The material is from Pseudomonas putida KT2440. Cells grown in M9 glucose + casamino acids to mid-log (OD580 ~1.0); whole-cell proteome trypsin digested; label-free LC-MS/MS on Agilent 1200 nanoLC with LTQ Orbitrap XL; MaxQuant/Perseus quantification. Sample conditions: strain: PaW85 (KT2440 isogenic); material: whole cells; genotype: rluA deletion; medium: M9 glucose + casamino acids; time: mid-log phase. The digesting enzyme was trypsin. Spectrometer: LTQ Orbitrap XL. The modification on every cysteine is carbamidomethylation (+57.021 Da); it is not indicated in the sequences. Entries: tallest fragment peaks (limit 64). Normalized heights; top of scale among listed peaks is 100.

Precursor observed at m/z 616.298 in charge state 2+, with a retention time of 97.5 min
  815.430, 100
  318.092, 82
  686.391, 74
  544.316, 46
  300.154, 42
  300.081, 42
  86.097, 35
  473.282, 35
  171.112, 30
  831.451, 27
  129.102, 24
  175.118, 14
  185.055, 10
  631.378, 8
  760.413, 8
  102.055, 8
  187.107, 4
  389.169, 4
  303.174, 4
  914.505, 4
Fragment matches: y1 +R at 175.118, y3 +AG at 303.174, y5 +GL at 473.282, y6 +A at 544.316, y8 +AA at 686.391, y9 +E at 815.430, y10 +V at 914.505, b3 +DSD at 318.092, b2-H2O at 185.055, b3-H2O at 300.081, Imm-L/I at 86.097, Imm-E at 102.055
Suggested sequence: DSDVEAAAGLAGR 99%
Mods: none; Monoisotopic mass: 1230.5840 Da; Matched intensity: 75%; Protein's organism: Pseudomonas putida; Neutral mass: 1230.581 Da; Order not shown by the fragments: D1-D3, G9-L10, A11-G12
Probable co-eluting peptide: LGEVAEGVNTLK (2+), giving b2 at 171.112, b3 at 300.154, y6 at 631.378, y7 at 760.413, y8 at 831.451